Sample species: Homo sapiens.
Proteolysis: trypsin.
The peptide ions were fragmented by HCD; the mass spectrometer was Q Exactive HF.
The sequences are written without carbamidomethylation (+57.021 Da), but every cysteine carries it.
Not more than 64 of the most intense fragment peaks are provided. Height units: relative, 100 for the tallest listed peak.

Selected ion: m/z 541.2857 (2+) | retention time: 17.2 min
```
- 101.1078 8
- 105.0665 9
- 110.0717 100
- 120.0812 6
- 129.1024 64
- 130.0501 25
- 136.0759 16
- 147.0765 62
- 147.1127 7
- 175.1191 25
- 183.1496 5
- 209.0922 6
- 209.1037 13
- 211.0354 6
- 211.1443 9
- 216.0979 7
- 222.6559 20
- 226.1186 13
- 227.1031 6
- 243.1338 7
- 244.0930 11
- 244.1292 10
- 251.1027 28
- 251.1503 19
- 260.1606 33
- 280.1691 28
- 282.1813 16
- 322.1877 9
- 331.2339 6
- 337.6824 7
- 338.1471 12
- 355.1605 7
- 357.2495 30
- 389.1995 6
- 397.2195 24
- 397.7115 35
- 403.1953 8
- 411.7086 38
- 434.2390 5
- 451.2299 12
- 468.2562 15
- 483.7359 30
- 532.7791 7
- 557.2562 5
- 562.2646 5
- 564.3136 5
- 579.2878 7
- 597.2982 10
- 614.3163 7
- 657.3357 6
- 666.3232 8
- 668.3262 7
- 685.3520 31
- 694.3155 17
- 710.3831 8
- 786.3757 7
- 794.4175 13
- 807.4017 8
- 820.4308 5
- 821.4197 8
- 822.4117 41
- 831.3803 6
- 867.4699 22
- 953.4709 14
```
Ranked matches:
1. KDQLEAHIQ (very high)
Elemental formula: C46H76N14O16; Monoisotopic mass: 1080.5564 Da; Precursor mass error: +0.4 ppm; Share of listed intensity explained: 56%; Bonds covered: 8 of 8; Protein match: Laminin subunit alpha-5 (LAMA5, O15230); Species: Homo sapiens; Neutral mass: 1080.557 Da; Specificity: one end was not made by the enzyme; Order taken from the database: none
Assigned peaks: immonium H (110.0717), y1 (147.0765), b7 (822.4117), b7(2+) (411.7086), y2 (260.1606), b6 (685.3520), y1-NH3 (130.0501), y3 (397.2195), int(HI) (251.1503), y4 (468.2562), y8 (953.4709), b2-H2O (226.1186), int(AH) (209.1037), a7 (794.4175), int(EAH) (338.1471), y4-NH3 (451.2299), int(DQ) (244.0930), y5 (597.2982), b2 (244.1292), int(AHI) (322.1877), y6 (710.3831), b7-NH3(2+) (403.1953), y7-NH3 (821.4197), a1 (101.1078), y5-H2O (579.2878), b3-NH3 (355.1605), int(DQ-CO) (216.0979), b6-NH3 (668.3262), y2-NH3 (243.1338), b5 (614.3163), b2-NH3 (227.1031), y7-H2O (820.4308)